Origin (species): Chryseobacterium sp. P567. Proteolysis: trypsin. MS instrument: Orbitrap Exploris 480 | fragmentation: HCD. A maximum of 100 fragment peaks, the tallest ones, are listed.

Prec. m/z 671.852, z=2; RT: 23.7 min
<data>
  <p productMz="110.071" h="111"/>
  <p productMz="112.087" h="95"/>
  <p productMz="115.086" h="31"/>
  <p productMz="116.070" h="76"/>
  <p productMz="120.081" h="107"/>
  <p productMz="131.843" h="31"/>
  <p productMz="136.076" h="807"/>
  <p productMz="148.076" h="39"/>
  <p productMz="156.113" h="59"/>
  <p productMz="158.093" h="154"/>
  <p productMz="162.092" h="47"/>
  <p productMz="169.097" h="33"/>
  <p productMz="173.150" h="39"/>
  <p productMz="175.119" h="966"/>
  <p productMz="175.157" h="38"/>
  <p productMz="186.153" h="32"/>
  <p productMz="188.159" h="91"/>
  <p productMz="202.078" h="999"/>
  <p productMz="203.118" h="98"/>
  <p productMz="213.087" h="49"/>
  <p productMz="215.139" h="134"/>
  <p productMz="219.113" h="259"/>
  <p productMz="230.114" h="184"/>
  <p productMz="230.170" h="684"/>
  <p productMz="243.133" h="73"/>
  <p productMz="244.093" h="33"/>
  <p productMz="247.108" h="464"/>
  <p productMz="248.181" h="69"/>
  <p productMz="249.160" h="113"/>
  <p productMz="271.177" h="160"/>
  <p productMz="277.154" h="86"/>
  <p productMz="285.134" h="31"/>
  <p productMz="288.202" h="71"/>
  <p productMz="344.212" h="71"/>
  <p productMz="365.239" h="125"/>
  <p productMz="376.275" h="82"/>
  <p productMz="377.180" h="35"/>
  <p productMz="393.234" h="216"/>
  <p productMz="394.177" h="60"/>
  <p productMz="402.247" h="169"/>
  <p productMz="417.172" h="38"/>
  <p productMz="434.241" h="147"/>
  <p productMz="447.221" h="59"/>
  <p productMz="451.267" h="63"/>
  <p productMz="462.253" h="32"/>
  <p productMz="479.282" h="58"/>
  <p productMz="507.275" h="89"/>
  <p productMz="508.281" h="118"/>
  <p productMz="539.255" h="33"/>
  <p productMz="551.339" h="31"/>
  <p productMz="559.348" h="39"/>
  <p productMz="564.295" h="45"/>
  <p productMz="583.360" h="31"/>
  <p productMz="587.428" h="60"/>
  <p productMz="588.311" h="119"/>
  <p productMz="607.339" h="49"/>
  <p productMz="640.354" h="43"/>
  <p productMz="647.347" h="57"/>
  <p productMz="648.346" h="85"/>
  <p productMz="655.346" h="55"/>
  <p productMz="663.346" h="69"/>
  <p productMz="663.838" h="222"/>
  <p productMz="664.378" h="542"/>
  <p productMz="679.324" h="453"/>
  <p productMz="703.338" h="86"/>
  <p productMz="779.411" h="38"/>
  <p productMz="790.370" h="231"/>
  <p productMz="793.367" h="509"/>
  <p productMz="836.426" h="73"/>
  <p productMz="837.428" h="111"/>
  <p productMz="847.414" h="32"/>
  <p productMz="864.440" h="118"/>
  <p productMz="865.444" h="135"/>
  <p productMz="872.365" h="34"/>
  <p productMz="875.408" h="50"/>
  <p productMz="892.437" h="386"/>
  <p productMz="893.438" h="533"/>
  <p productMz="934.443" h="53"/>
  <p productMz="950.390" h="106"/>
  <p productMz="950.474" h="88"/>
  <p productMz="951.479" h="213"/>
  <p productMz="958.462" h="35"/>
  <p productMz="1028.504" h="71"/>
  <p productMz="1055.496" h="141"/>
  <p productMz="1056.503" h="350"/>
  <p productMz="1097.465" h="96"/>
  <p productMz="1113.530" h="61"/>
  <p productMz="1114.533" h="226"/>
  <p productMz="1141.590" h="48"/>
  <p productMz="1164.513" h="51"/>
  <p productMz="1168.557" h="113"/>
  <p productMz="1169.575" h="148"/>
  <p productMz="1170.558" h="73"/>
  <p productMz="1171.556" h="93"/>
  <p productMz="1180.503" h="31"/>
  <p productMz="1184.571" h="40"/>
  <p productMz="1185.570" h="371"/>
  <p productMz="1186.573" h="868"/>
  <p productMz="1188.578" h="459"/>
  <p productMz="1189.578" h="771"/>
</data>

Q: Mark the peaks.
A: y1 175.12, y2 288.20, y3 451.27, y5 664.38, y6 779.41, y7 836.43, y8 950.47, b1 393.23, b2 507.28, b3 564.30, b4 679.32, b5 793.37, b6 892.44, b7 1055.50, y1-17 158.09, y2-17 271.18, y3-17 434.24, y5-17 647.35, b6-17 875.41, a1 365.24, a2 479.28, a6 864.44, internal NVY 377.18, immonium R-17 112.09, immonium Y 136.08, intact tag 230.17

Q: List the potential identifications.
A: [TMT6plex]-YNGDNVYLR
ID confidence: 0.99

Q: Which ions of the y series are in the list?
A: y1, y2, y3, y5, y6, y7 and y8.